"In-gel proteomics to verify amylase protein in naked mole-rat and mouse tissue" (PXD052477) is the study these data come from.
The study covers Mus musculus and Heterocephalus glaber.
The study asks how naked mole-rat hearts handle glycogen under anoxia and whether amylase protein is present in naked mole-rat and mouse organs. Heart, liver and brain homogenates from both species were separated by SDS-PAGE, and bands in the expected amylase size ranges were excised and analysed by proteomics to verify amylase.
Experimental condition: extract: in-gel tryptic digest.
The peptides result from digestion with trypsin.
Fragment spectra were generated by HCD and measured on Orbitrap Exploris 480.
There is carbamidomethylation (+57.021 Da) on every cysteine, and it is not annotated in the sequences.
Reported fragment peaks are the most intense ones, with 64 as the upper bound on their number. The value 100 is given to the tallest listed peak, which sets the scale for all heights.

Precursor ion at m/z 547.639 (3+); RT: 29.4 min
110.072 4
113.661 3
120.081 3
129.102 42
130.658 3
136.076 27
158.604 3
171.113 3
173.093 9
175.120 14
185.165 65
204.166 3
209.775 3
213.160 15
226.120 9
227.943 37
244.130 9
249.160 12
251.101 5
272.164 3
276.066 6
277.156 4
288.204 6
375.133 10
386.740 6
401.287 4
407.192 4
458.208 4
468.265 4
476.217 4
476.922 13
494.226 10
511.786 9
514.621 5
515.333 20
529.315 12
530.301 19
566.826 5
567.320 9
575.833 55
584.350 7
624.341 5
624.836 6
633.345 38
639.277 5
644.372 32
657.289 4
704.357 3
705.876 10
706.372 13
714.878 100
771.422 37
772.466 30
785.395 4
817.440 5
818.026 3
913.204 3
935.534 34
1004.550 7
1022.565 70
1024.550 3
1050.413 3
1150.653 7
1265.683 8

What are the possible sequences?
1) VIYDKSYKENILR 99%

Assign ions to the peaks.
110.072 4 n/a
113.661 3 n/a
120.081 3 n/a
129.102 42 n/a
130.658 3 n/a
136.076 27 immonium Y
158.604 3 n/a
171.113 3 n/a
173.093 9 n/a
175.120 14 y1
185.165 65 a2
204.166 3 n/a
209.775 3 n/a
213.160 15 b2
226.120 9 n/a
227.943 37 n/a
244.130 9 int. DK
249.160 12 int. IY-CO
251.101 5 int. SY
272.164 3 n/a
276.066 6 n/a
277.156 4 int. IY
288.204 6 y2
375.133 10 n/a
386.740 6 y6 2+
401.287 4 y3
407.192 4 int. YDK
458.208 4 n/a
468.265 4 y7 2+
476.217 4 n/a
476.922 13 y11 3+
494.226 10 int. YDKS
511.786 9 y8 2+
514.621 5 n/a
515.333 20 y4
529.315 12 n/a
530.301 19 n/a
566.826 5 y9-H2O 2+
567.320 9 y9-NH3 2+
575.833 55 y9 2+
584.350 7 n/a
624.341 5 y10-H2O 2+
624.836 6 y10-NH3 2+
633.345 38 y10 2+
639.277 5 n/a
644.372 32 y5
657.289 4 n/a
704.357 3 n/a
705.876 10 y11-H2O 2+
706.372 13 b6
714.878 100 y11 2+
771.422 37 y12 2+
772.466 30 y6
785.395 4 n/a
817.440 5 n/a
818.026 3 n/a
913.204 3 n/a
935.534 34 y7
1004.550 7 y8-H2O
1022.565 70 y8
1024.550 3 n/a
1050.413 3 n/a
1150.653 7 y9
1265.683 8 y10